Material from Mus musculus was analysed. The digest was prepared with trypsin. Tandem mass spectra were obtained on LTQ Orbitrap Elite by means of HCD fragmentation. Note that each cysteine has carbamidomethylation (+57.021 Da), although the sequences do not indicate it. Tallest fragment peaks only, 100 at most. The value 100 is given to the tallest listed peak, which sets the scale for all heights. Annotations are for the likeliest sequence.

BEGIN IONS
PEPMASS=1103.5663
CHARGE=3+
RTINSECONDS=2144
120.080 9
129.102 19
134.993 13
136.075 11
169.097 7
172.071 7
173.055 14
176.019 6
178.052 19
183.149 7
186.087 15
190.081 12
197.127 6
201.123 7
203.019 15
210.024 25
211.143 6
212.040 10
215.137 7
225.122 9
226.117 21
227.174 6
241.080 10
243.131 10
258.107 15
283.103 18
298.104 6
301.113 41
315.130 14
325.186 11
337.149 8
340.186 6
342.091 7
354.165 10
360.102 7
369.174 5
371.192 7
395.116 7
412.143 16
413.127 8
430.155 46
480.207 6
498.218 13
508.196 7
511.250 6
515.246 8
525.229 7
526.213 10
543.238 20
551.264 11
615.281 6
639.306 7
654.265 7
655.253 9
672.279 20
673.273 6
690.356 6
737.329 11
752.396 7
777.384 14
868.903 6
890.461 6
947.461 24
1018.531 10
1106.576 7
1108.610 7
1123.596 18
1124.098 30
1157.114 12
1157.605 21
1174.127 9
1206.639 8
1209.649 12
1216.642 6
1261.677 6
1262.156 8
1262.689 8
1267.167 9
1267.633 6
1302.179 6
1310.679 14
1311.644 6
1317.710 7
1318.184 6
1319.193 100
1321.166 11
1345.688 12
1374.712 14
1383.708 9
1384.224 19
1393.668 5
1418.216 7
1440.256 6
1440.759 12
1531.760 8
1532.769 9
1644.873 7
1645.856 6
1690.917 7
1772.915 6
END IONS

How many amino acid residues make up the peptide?
It has 29 residues.

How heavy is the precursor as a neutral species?
3307.677 Da, from (m/z − 1.00728) × 3.

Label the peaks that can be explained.
551.264 y5
737.329 y7
947.461 y9
1216.642 y11
1345.688 y12
1531.760 y13
1644.873 y14
1772.915 y15
1157.114 y20^2
1206.639 y21^2
1319.193 y23^2
1383.708 y24^2
1440.256 y25^2
173.055 b2
301.113 b3
430.155 b4
543.238 b5
672.279 b6
1261.677 y22-H2O^2
1262.156 y22-NH3^2
1310.679 y23-NH3^2
1374.712 y24-H2O^2
283.103 b3-H2O
412.143 b4-H2O
413.127 b4-NH3
525.229 b5-H2O
526.213 b5-NH3
654.265 b6-H2O
655.253 b6-NH3
515.246 a5
183.149 internal-LP-CO
186.087 internal-GQ
211.143 internal-LP
215.137 internal-EL-CO
225.122 internal-EL-H2O
226.117 internal-PQ
227.174 internal-LL
243.131 internal-EL
258.107 internal-QE
315.130 internal-GQE
325.186 internal-PQV
340.186 internal-LEP
371.192 internal-QEL
511.250 internal-PQVGE
639.306 internal-PQVGEQ
1440.759 y25^2 13C
1532.769 y13 13C

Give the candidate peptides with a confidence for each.
DGQELEPQVGEQLLQLWERLPLGEKTTSD
Chance of being right: 0.99
Other candidates: none close

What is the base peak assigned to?
m/z 1319.193 is assigned as y23^2, that is, the last 23 residues (PQVGEQLLQLWERLPLGEKTTSD), charge 2+.